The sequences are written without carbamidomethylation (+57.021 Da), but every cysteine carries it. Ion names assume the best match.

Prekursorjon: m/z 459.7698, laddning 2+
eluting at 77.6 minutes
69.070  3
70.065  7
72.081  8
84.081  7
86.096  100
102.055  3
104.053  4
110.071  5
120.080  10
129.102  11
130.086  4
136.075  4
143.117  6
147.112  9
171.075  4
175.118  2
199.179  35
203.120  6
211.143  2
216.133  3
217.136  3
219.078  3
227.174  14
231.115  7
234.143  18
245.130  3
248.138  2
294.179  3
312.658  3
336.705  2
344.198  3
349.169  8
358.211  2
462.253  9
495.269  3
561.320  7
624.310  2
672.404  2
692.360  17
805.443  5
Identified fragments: y1 (147.112), y2 (234.143), y3 (349.169), y4 (462.253), y5 (561.320), y6 (692.360), y7 (805.443), b2 (227.174), b3 (358.211), y1-H2O (129.102), y1-NH3 (130.086), y2-H2O (216.133), a2 (199.179), int(MV-CO) (203.120), int(LM-CO) (217.136), int(MV) (231.115), int(LM) (245.130), int(LMV) (344.198), imm. V (72.081), imm. K-NH3 (84.081), imm. L/I (86.096), imm. M (104.053)
Likeliest peptide: ILMVLDSK (very strong)
Formula: C41H75N9O12S | Calculated mass: 917.5256 Da | Intensity explained: 81% | Source protein: SH3 domain-binding glutamic acid-rich-like protein 3 (zgc:153284, A0A671VR41) | Residues: 23-30 | Organism: Sparus aurata | Order not shown by the fragments: none

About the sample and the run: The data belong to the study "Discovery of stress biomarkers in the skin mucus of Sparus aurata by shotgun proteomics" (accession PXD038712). The analysed material came from Sparus aurata. The sample: material: skin mucus; treatment: hypoxia. Proteolysis: trypsin. Acquisition instrument: Q Exactive.